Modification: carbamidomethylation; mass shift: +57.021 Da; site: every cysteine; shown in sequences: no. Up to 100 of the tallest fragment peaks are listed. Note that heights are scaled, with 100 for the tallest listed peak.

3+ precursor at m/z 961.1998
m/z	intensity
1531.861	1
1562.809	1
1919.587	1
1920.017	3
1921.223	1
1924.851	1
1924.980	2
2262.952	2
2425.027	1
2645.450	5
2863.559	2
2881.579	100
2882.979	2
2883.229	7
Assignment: HVHQIDAVLLSHPDPLHLGALPFAVGK (prob. 60%)
Ions assigned:
1531.861: y15+
1562.809: b14+
2645.450: y25+
2881.579: prec+

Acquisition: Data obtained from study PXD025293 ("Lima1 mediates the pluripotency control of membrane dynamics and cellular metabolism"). Derived from Mus musculus. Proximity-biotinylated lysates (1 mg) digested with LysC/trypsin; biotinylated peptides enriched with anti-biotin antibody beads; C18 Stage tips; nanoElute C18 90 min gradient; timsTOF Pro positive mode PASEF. Sample conditions: treatment: proximity-dependent biotinylation of Lima1 interactors; extract: anti-biotin antibody enrichment of biotinylated peptides. The enzyme used for digestion was trypsin. Measurements were performed with timsTOF Pro as the instrument. Processing: isotope clusters collapsed and converted to charge 1; other peaks left as measured.